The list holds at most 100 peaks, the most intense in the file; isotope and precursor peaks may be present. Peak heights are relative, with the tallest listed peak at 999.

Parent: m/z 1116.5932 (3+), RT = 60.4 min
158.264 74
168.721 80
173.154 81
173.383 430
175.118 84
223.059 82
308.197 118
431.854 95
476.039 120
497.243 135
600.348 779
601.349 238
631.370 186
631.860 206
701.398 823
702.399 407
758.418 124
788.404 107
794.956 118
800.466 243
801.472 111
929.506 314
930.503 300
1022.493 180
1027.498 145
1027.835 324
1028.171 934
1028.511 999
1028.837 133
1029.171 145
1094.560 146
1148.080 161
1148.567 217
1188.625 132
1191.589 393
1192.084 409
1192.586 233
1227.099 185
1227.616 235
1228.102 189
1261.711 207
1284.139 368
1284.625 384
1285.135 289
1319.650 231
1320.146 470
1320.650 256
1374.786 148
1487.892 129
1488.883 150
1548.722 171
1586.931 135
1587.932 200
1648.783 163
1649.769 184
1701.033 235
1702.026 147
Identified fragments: 175.118 y1; 308.197 int PPI; 600.348 y5; 601.349 y5 isotope; 701.398 y6; 702.399 y6 isotope; 800.466 y7; 801.472 y7 isotope; 929.506 y8; 930.503 y8 isotope; 1094.560 y19 2+; 1188.625 y10; 1586.931 b15; 1587.932 b15 isotope; 1648.783 y14
Peptide matches:
1. LVPPIPLTLESALELITDDEC[+57.0215]VEVTPTQVR | probable, 90%
Modifications: carbamidomethylation on C21
Formula: C148H247N35O50S
Calculated mass: 3346.7582 Da
Error: -0.1 ppm
Explained intensity: 29%
Bond coverage: 9 of 29
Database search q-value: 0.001
Protein: Large ribosomal subunit assembly factor BipA (typA, A0A0D8FY38)
Location: 556-585
Protein's organism: Ferrimicrobium acidiphilum

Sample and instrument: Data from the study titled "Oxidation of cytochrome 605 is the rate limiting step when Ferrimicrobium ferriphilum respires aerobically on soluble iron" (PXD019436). Derived from Ferrimicrobium acidiphilum DSM 19497. Sample details: strain: DSM 19497; material: cells. Cleavage enzyme: trypsin. Note that the data were acquired on Orbitrap Fusion with HCD fragmentation.